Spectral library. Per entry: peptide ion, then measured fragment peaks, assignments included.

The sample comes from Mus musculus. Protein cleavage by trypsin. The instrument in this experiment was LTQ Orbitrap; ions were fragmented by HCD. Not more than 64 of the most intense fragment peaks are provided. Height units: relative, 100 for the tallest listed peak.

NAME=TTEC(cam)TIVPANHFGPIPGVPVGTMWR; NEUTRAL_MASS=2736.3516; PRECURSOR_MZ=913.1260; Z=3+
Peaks
110.072 : 10 <H immonium>; 126.055 : 14; 130.086 : 11;
136.076 : 11; 138.055 : 26; 144.065 : 7;
155.081 : 15 <internal-GP>; 157.097 : 7 <internal-GV>; 168.066 : 8;
169.134 : 11 <internal-VP-CO>; 175.108 : 13 <a2>; 175.119 : 11 <y1>;
178.282 : 17; 185.092 : 37 <b2-H2O>; 186.076 : 9;
197.129 : 9 <internal-VP>; 203.103 : 12 <b2>; 204.087 : 17;
231.097 : 6 <internal-TE>; 244.075 : 6 <internal-C(cam)T-H2O>; 252.109 : 7 <internal-NH>;
254.150 : 10 <internal-PGV>; 262.085 : 9 <internal-C(cam)T>; 282.108 : 7;
283.140 : 17 <internal-PAN>; 285.135 : 9 <internal-HF>; 290.081 : 7 <internal-EC(cam)>;
300.137 : 6; 310.158 : 23; 314.134 : 19 <b3-H2O>;
351.140 : 6; 357.159 : 11 <internal-C(cam)TI-H2O>; 373.117 : 14 <internal-TEC(cam)-H2O>;
375.170 : 8 <internal-C(cam)TI>; 391.129 : 8 <internal-TEC(cam)>; 392.204 : 22;
420.199 : 21 <internal-PANH>; 484.204 : 7; 539.272 : 14;
567.266 : 24 <internal-PANHF>; 607.262 : 6; 624.286 : 13 <internal-PANHFG>;
650.308 : 15 <y5>; 666.336 : 7; 699.439 : 19;
749.375 : 6 <y6>; 806.430 : 10; 826.434 : 7;
829.403 : 9 <y7-NH3>; 834.427 : 19; 846.428 : 73 <y7>;
909.577 : 7; 966.599 : 13; 966.996 : 19 <y18++>;
1002.522 : 10 <y9>; 1017.035 : 7; 1082.546 : 7 <y10-NH3>;
1087.565 : 11; 1099.570 : 100 <y10>; 1309.708 : 35 <y12>;
1366.728 : 74 <y13>; 1513.794 : 37 <y14>; 1650.853 : 6 <y15>;
1932.980 : 8 <y18>
Certainty: almost certain, 99%

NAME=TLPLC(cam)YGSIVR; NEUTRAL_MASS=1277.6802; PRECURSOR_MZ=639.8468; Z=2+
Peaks
110.071 : 6; 115.050 : 4; 120.081 : 9;
129.066 : 6; 129.102 : 7; 130.065 : 4;
133.043 : 6 <C(cam) immonium>; 136.076 : 70 <Y immonium>; 143.118 : 4;
145.061 : 4; 152.057 : 5; 155.081 : 4;
159.092 : 9; 171.077 : 4; 175.119 : 12 <y1>;
178.275 : 4; 178.285 : 4; 183.149 : 54;
184.072 : 4; 186.087 : 9; 187.144 : 71 <a2>;
193.097 : 7; 198.087 : 6; 199.071 : 4;
202.083 : 4; 205.097 : 4; 211.144 : 27;
212.103 : 5; 215.139 : 11 <b2>; 216.097 : 6;
221.092 : 4; 223.108 : 5; 226.082 : 6;
230.113 : 4; 233.092 : 4; 233.128 : 4;
240.098 : 8; 243.109 : 3; 274.120 : 4;
278.114 : 4; 283.140 : 7; 285.119 : 4;
290.114 : 4; 296.106 : 3; 297.120 : 6;
310.159 : 4; 320.124 : 4; 343.180 : 4;
349.151 : 4; 371.174 : 17 <internal-PLC(cam)>; 474.303 : 4 <y4>;
531.325 : 23 <y5>; 532.780 : 10 <y9++>; 533.283 : 41;
694.388 : 30 <y6>; 695.391 : 30; 838.398 : 4;
854.418 : 58 <y7>; 855.421 : 100; 967.501 : 16 <y8>;
968.505 : 47; 1048.536 : 4; 1064.554 : 23 <y9>;
1065.558 : 99
Certainty: almost certain, 99%

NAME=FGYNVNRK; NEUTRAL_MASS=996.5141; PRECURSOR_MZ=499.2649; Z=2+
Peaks
110.071 : 20; 112.051 : 14; 120.081 : 100 <F immonium>;
129.102 : 22 <y1-H2O>; 136.062 : 9; 136.076 : 100 <Y immonium>;
147.113 : 9 <y1>; 152.057 : 9; 159.076 : 8;
170.045 : 13; 173.128 : 6; 175.119 : 13;
177.102 : 17 <a2>; 178.278 : 17; 187.071 : 15;
187.144 : 6; 193.097 : 14 <internal-GY-CO>; 205.082 : 49;
205.097 : 19 <b2>; 215.103 : 8; 221.092 : 6 <internal-GY>;
226.082 : 6; 237.123 : 10; 243.109 : 31;
253.093 : 15; 278.113 : 7 <internal-YN>; 301.187 : 12;
312.622 : 17; 348.140 : 17; 364.126 : 6;
382.136 : 17; 388.230 : 7; 397.219 : 13 <y6++>;
400.230 : 6 <y3-NH3>; 417.257 : 24 <y3>; 425.177 : 8;
425.730 : 25 <y7++>; 453.172 : 48; 482.251 : 8;
502.273 : 13; 516.283 : 25; 516.326 : 32 <y4>;
524.246 : 12; 547.284 : 8; 552.240 : 13;
572.821 : 8; 589.199 : 7; 606.226 : 7;
613.341 : 20 <y5-NH3>; 616.342 : 12; 621.332 : 14;
624.236 : 15; 630.368 : 63 <y5>; 641.337 : 7;
665.335 : 10; 667.268 : 8; 677.263 : 12;
678.248 : 12; 695.273 : 34; 722.358 : 17;
776.401 : 8 <y6-NH3>; 793.431 : 28 <y6>; 833.427 : 15 <y7-NH3>;
850.453 : 60 <y7>
Certainty: almost certain, 99%

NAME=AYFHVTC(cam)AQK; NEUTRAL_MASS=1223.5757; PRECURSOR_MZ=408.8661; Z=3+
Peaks
110.071 : 32 <H immonium>; 115.086 : 4; 120.081 : 28 <F immonium>;
129.102 : 48 <y1-H2O>; 130.086 : 27 <y1-NH3>; 132.081 : 4;
133.043 : 3 <C(cam) immonium>; 136.076 : 100 <Y immonium>; 143.118 : 9;
147.113 : 52 <y1>; 158.092 : 3; 159.092 : 13;
166.061 : 5; 170.060 : 16; 173.128 : 5 <internal-VT-CO>;
175.119 : 21; 183.113 : 3 <internal-VT-H2O>; 197.129 : 9;
201.123 : 3 <internal-VT>; 207.113 : 28 <a2>; 209.139 : 8 <internal-HV-CO>;
212.118 : 3; 215.139 : 9; 235.144 : 43;
237.135 : 12 <internal-HV>; 240.134 : 5; 257.140 : 7 <internal-FH-CO>;
257.161 : 5 <y2-H2O>; 258.144 : 9 <y2-NH3>; 263.139 : 10;
268.109 : 8; 275.171 : 3 <y2>; 283.144 : 4;
285.134 : 25 <internal-FH>; 286.152 : 3; 292.165 : 6;
295.137 : 4; 305.182 : 3; 310.176 : 44;
343.143 : 4; 345.225 : 4; 346.209 : 6 <y3>;
384.203 : 6 <internal-FHV>; 394.209 : 4; 422.210 : 11 <y7++>;
430.188 : 3; 437.725 : 6; 446.272 : 9;
448.198 : 6 <internal-YFH>; 451.722 : 6; 485.526 : 3;
487.260 : 6; 503.294 : 10; 506.240 : 5 <y4>;
526.551 : 3; 556.322 : 6; 557.303 : 4;
569.250 : 3; 574.330 : 8; 607.287 : 15 <y5>;
614.325 : 11; 631.352 : 6; 706.355 : 15 <y6>;
843.416 : 3 <y7>
Certainty: almost certain, 99%

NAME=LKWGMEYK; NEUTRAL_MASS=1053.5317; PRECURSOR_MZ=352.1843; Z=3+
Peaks
113.071 : 5; 129.102 : 100 <y1-H2O>; 130.065 : 27;
130.086 : 33 <y1-NH3>; 132.081 : 7; 136.076 : 34 <Y immonium>;
139.087 : 6; 141.102 : 3; 144.081 : 3;
147.113 : 42 <y1>; 151.087 : 3; 159.092 : 39 <W immonium>;
161.074 : 9 <internal-GM-CO>; 167.118 : 3; 168.113 : 2;
170.060 : 22; 189.069 : 13 <internal-GM>; 195.113 : 3;
196.108 : 4; 199.086 : 3; 213.124 : 2;
214.118 : 2; 227.082 : 6; 233.095 : 3 <internal-ME-CO>;
242.186 : 3 <b2>; 244.108 : 22 <internal-WG>; 247.108 : 13;
247.144 : 3; 251.176 : 2; 261.090 : 8 <internal-ME>;
261.134 : 3; 263.175 : 13; 265.118 : 11;
270.160 : 5; 270.668 : 4; 271.140 : 5;
281.197 : 2; 287.187 : 3 <internal-KW-CO>; 292.166 : 7 <y2-H2O>;
293.150 : 2 <y2-NH3>; 297.171 : 3; 298.155 : 6;
310.176 : 43 <y2>; 315.182 : 2 <internal-KW>; 318.112 : 13 <internal-GME>;
331.209 : 2; 355.176 : 3; 372.203 : 3 <internal-KWG>;
375.149 : 6 <internal-WGM>; 400.198 : 7; 421.208 : 32 <y3-H2O>;
427.245 : 7; 439.219 : 8 <y3>; 455.240 : 6;
459.170 : 3; 476.196 : 2; 487.165 : 2;
504.191 : 5 <internal-WGME>; 570.259 : 5 <y4>; 574.310 : 7;
609.271 : 3 <y5-H2O>; 627.281 : 17 <y5>; 795.350 : 2 <y6-H2O>;
813.360 : 12 <y6>
Certainty: almost certain, 99%